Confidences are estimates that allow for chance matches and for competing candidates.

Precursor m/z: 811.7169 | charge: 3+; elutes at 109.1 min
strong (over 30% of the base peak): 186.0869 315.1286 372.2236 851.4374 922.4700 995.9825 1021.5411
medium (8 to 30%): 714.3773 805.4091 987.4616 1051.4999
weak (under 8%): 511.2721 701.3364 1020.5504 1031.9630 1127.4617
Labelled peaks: 372.2236 y3+, 714.3773 y6+, 851.4374 y7+, 922.4700 y8+, 1021.5411 y9+, 511.2721 y9++, 995.9825 y17++, 186.0869 b2+, 315.1286 b3+, 1127.4617 b10+, 987.4616 y17-NH3++, 1051.4999 y18-NH3++
Putative peptide: NAEQPDDKNDWVVAHDLNPQK
Chance of being right: 90%
Calculated monoisotopic mass: 2432.1357 Da
Precursor error: -2.8 ppm
Bonds covered: 9 of 20
Protein match: Glutaminase-asparaginase (ansB, Q88K39)
Location: 317-337
Protein's organism: Pseudomonas putida
Order not fixed by the main ion series: N1-A2, P5-D10, W11-V12, D16-N18, P19-K21

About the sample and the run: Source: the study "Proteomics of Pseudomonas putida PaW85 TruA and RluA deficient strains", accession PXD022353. The sample under study is from Pseudomonas putida KT2440. Sample details: strain: PaW85 (KT2440 isogenic); material: whole cells; genotype: wild type; medium: M9 glucose + casamino acids; time: mid-log phase. Digestion of the proteins employed trypsin. The mass spectrometer was LTQ Orbitrap XL.